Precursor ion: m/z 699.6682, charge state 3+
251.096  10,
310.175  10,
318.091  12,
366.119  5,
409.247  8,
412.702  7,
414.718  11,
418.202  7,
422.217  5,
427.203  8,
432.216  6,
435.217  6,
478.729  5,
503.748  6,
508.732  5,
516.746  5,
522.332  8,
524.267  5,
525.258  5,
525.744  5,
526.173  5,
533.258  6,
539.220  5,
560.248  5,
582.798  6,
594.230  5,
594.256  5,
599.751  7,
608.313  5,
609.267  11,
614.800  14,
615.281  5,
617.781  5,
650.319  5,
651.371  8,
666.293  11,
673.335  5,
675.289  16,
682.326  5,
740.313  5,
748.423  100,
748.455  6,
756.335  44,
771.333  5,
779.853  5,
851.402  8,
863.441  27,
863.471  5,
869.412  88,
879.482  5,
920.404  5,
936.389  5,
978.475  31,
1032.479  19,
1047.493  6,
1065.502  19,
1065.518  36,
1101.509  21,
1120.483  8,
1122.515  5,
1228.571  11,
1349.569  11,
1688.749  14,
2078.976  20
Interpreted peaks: [(310.175, "y2"), (409.247, "y3"), (522.332, "y4"), (651.371, "y5"), (748.423, "y6"), (863.441, "y7"), (978.475, "y8"), (1065.502, "y9"), (533.258, "y9++"), (1228.571, "y10"), (614.800, "y10++"), (609.267, "b5"), (756.335, "b6"), (869.412, "b7"), (435.217, "b7++"), (1032.479, "b8"), (516.746, "b8++"), (560.248, "b9++"), (617.781, "b10++"), (1349.569, "b11"), (675.289, "b11++"), (1688.749, "b14"), (1047.493, "y9-H2O"), (851.402, "b7-H2O"), (1101.509, "b9-H2O"), (666.293, "b11-H2O++"), (318.091, "internal SDD")]
Top candidate: NDEHLFLYSDDPELVYK (prob. 99%)
Modified residues: none
Calculated mass: 2095.9739 Da
Explained intensity: 67%
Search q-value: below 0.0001
Source protein: Ribonucleoside-triphosphate reductase class III catalytic subunit (SAMN05444388_11233, A0A1M5TTG1)
Taxon: Flavobacterium johnsoniae

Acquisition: Species sampled: Flavobacterium johnsoniae. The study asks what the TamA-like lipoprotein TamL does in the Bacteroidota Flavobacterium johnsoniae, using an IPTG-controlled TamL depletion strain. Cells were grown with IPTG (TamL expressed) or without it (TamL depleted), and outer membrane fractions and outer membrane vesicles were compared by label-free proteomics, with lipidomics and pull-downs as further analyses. Sample details: medium: CYE medium. Protease used: trypsin. These spectra were measured on timsTOF Pro.